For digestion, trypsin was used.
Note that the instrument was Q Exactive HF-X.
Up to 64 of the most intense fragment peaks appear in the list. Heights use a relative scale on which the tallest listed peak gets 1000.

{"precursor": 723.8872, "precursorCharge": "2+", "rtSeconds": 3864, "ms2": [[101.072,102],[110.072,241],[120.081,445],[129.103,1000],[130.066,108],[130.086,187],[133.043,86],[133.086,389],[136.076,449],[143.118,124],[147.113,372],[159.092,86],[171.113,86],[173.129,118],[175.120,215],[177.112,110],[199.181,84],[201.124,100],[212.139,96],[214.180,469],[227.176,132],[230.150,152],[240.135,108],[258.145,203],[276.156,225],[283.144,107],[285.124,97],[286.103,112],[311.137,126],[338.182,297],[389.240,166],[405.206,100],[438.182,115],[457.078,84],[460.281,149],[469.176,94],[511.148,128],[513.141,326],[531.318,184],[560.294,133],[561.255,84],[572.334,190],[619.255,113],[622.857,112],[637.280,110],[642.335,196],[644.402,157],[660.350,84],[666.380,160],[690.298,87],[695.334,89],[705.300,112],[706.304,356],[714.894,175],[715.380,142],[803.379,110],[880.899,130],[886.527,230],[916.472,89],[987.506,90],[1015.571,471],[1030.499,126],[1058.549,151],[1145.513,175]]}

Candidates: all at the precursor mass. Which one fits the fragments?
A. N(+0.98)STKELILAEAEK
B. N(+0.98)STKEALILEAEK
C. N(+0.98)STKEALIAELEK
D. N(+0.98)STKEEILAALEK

Choose D, N(+0.98)STKEEILAALEK. Matched b and y ion counts: 9 for A, 8 for B, 10 for C and 17 for D.

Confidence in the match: 99%
Ions assigned:
m/z 147.113: y1
m/z 276.156: y2
m/z 389.240: y3
m/z 460.281: y4
m/z 531.318: y5
m/z 644.402: y6
m/z 886.527: y8
m/z 1015.571: y9
m/z 572.334: y10 2+
m/z 622.857: y11 2+
m/z 666.380: y12 2+
m/z 561.255: b5
m/z 690.298: b6
m/z 803.379: b7
m/z 916.472: b8
m/z 987.506: b9
m/z 1058.549: b10
m/z 129.103: y1-H2O
m/z 130.086: y1-NH3
m/z 258.145: y2-H2O
m/z 286.103: b3-H2O
m/z 642.335: b12-NH3 2+
m/z 714.894: precursor-H2O 2+
m/z 715.380: precursor-NH3 2+